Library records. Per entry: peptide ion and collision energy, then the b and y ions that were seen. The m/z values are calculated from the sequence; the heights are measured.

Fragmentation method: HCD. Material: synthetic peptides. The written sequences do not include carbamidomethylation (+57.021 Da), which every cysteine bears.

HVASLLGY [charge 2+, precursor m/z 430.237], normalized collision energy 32
182.081;999 y1
237.135;420 b2
239.103;679 y2
308.172;160 b3
352.187;20 y3
395.204;230 b4
508.288;410 b5
621.372;110 b6
678.393;70 b7

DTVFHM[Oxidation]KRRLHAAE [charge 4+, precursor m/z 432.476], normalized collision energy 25
148.060;340 y1
217.082;200 b2
219.098;70 y2
422.228;210 y10+++
471.251;539 y11+++
479.923;70 b11+++
503.602;190 b12+++
504.273;999 y12+++
527.281;410 b13+++
537.956;130 y13+++
632.838;350 y10++
706.372;130 y11++

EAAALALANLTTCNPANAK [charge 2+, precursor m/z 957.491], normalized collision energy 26
147.113;80 y1
218.150;130 y2
272.124;120 b3
332.193;220 y3
343.161;300 b4
456.245;430 b5
500.283;619 y5
527.282;839 b6
614.326;330 y6
640.366;559 b7
694.354;100 y13++
711.404;450 b8
774.356;140 y7
825.446;90 b9
875.404;569 y8
938.531;440 b10
976.452;999 y9
1089.536;410 y10
1203.579;949 y11
1274.616;969 y12
1387.700;629 y13
1458.737;430 y14

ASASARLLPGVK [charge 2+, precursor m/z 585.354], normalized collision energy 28
147.113;529 y1
159.076;70 b2
230.114;10 b3
246.181;110 y2
303.203;50 y3
317.146;20 b4
329.188;20 b7++
385.730;50 b8++
400.255;999 y4
434.256;20 b9++
462.767;120 b10++
470.801;40 y9++
506.319;140 y10++
512.301;90 b11++
513.340;40 y5
544.284;50 b6
549.835;170 y11++
626.424;30 y6
657.368;80 b7
770.452;899 b8
782.525;20 y7
853.562;30 y8
867.505;20 b9
924.526;350 b10
940.594;50 y9
1011.631;60 y10
1023.595;549 b11
1098.663;10 y11

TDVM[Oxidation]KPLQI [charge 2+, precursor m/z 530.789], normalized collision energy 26
132.102;280 y1
217.082;949 b2
260.160;260 y2
316.150;380 b3
373.245;20 y3
401.212;70 b7++
422.752;999 y7++
463.186;390 b4
465.242;699 b8++
470.297;320 y4
480.265;60 y8++
591.281;80 b5
598.392;440 y5
688.333;30 b6
745.428;869 y6
801.417;390 b7
844.496;649 y7
929.476;280 b8
959.523;130 y8

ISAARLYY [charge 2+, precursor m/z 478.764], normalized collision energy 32
182.081;70 y1
201.123;90 b2
345.145;20 y2
499.299;50 b5
612.383;40 b6
614.330;30 y4
685.367;100 y5
756.404;500 y6
775.446;50 b7
843.436;999 y7

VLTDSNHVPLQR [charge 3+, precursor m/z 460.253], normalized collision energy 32
175.119;80 y1
213.160;110 b2
257.161;30 y4++
303.178;20 y2
375.224;40 y6++
416.262;20 y3
432.246;30 y7++
475.762;100 y8++
513.314;999 y4
533.275;80 y9++
583.799;400 y10++
612.383;180 y5
640.341;120 y11++
749.442;60 y6
767.368;30 b7
863.485;20 y7
950.517;20 y8